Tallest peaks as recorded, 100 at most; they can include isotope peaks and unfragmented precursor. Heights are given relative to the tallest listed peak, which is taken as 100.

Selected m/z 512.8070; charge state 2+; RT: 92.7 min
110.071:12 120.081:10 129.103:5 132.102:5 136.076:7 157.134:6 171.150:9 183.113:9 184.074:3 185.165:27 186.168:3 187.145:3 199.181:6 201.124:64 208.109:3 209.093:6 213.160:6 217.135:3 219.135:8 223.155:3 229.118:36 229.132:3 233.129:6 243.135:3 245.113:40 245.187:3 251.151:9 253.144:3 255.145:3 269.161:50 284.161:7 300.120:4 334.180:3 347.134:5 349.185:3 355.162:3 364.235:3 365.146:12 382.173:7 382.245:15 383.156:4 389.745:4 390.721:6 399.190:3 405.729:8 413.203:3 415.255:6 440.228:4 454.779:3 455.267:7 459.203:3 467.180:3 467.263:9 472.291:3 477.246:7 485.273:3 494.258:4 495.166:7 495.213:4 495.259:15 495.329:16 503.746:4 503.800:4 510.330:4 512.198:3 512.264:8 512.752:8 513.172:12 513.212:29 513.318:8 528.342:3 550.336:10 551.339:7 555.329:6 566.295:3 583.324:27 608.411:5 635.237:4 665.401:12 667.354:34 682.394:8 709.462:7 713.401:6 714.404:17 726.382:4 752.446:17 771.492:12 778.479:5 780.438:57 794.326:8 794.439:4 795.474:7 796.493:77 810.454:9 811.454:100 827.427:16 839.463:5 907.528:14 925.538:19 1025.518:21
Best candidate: VESTILLHI, near certain, 99%
Elemental formula: C47H81N11O14
Theoretical neutral mass: 1023.5964 Da
Matched intensity: 31%
Backbone bonds with an ion: 8 of 8
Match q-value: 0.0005
Protein: Ubiquitin carboxyl-terminal hydrolase CYLD (CYLD, Q9NQC7)
Protein's organism: Homo sapiens
Precursor neutral mass: 1023.599 Da
Annotated peaks:
ion	m/z
y1	132.102
y2	269.161
y3	382.245
y4	495.329
y5	608.411
y6	709.462
y7	796.493
y8	925.538
b2	229.118
y2-H2O	251.151
y3-H2O	364.235
y7-H2O	778.479
y7-H2O++	389.745
y8-H2O	907.528
b4-H2O	399.190
a2	201.124
precursor-H2O++	503.800
internal STIL	415.255
immonium H	110.071

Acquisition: Material from Homo sapiens was analysed. Sample preparation did not include digestion with a protease. Mass spectrometer: Orbitrap Ascend.